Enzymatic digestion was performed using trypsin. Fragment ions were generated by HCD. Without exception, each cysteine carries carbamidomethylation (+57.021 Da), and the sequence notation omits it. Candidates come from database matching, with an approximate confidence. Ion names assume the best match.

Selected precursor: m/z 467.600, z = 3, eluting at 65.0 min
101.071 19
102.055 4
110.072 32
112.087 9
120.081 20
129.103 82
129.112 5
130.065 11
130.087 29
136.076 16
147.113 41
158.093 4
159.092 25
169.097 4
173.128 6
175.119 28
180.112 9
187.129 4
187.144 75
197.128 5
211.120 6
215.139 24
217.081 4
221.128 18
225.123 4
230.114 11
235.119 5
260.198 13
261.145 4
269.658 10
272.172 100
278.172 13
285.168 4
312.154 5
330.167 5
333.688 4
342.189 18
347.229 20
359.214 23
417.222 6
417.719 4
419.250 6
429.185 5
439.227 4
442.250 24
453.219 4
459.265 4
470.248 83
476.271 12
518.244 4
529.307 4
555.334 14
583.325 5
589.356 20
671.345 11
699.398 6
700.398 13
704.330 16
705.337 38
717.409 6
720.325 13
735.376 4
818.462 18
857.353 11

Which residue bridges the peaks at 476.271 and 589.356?
The separation is 113.085, consistent with leucine or isoleucine (L/I) at residue mass 113.084.

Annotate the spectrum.
470.25 → b4
129.10 → y1-H2O
147.11 → y1
130.09 → y1-NH3
442.25 → a4
359.21 → y6²⁺
589.36 → y5
347.23 → y3
101.07 → imm Q
818.46 → y7
342.19 → b3
555.33 → a5
260.20 → y2
476.27 → y4
112.09 → imm R-NH3
717.41 → y6
699.40 → y6-H2O
211.12 → b2-NH3
583.33 → b5
330.17 → int(LES)
312.15 → int(LES-H2O)
129.11 → imm R
453.22 → b4-NH3
102.06 → imm E
333.69 → b6-H2O²⁺

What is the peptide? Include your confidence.
ARNQITQLESLK 0.99

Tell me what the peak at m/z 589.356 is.
Assignment for m/z 589.356: y5, i.e. the last 5 residues (LESLK), charge 1+.